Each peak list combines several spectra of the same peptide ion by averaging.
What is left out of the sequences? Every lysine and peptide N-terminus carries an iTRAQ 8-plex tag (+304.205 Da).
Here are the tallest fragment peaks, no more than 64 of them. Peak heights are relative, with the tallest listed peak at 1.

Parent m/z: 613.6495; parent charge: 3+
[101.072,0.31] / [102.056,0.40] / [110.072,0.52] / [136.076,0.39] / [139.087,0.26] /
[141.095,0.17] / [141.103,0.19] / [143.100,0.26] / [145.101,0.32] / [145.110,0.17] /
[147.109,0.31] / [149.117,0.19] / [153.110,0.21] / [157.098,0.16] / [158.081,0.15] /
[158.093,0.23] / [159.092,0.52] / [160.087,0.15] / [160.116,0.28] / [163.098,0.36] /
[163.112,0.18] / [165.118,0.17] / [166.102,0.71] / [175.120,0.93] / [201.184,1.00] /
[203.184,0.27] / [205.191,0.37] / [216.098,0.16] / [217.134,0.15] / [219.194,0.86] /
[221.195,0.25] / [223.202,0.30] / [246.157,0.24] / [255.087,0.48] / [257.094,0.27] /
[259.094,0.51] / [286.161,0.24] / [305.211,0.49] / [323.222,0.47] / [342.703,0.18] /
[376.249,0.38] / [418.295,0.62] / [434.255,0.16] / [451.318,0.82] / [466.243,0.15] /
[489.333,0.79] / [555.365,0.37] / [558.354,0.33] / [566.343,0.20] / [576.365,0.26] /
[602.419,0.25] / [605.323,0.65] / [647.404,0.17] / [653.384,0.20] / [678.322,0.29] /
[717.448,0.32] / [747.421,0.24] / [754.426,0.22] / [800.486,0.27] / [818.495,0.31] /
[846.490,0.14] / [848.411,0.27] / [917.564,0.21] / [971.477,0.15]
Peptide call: LASASQENEPFWR
Reliability: 99%
PTMs: only the fixed ones | Chemical formula: C75[13C]7H123N22[15N]O25 | Cleavages seen: 7 of 12 | Order not fixed by the main ion series: S5-E7, N8-E9, P10-W12
Ions assigned:
[101.072,0.31] <Imm-Q> / [102.056,0.40] <Imm-E> / [110.072,0.52] <n/a> / [136.076,0.39] <n/a> / [139.087,0.26] <n/a> /
[141.095,0.17] <n/a> / [141.103,0.19] <n/a> / [143.100,0.26] <n/a> / [145.101,0.32] <n/a> / [145.110,0.17] <n/a> /
[147.109,0.31] <n/a> / [149.117,0.19] <n/a> / [153.110,0.21] <n/a> / [157.098,0.16] <n/a> / [158.081,0.15] <n/a> /
[158.093,0.23] <y(1)-NH3> / [159.092,0.52] <Imm-W> / [160.087,0.15] <n/a> / [160.116,0.28] <n/a> / [163.098,0.36] <n/a> /
[163.112,0.18] <n/a> / [165.118,0.17] <n/a> / [166.102,0.71] <n/a> / [175.120,0.93] <y(1)> / [201.184,1.00] <n/a> /
[203.184,0.27] <n/a> / [205.191,0.37] <n/a> / [216.098,0.16] <n/a> / [217.134,0.15] <n/a> / [219.194,0.86] <n/a> /
[221.195,0.25] <n/a> / [223.202,0.30] <n/a> / [246.157,0.24] <n/a> / [255.087,0.48] <n/a> / [257.094,0.27] <n/a> /
[259.094,0.51] <n/a> / [286.161,0.24] <n/a> / [305.211,0.49] <intact tag> / [323.222,0.47] <n/a> / [342.703,0.18] <n/a> /
[376.249,0.38] <n/a> / [418.295,0.62] <b(1)> / [434.255,0.16] <n/a> / [451.318,0.82] <n/a> / [466.243,0.15] <n/a> /
[489.333,0.79] <b(2)> / [555.365,0.37] <n/a> / [558.354,0.33] <b(3)-H2O> / [566.343,0.20] <n/a> / [576.365,0.26] <b(3)> /
[602.419,0.25] <n/a> / [605.323,0.65] <y(4)> / [647.404,0.17] <b(4)> / [653.384,0.20] <n/a> / [678.322,0.29] <n/a> /
[717.448,0.32] <n/a> / [747.421,0.24] <n/a> / [754.426,0.22] <n/a> / [800.486,0.27] <n/a> / [818.495,0.31] <n/a> /
[846.490,0.14] <n/a> / [848.411,0.27] <y(6)> / [917.564,0.21] <n/a> / [971.477,0.15] <n/a>

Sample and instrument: The sample was prepared from Escherichia coli. The peptide ions were fragmented by HCD.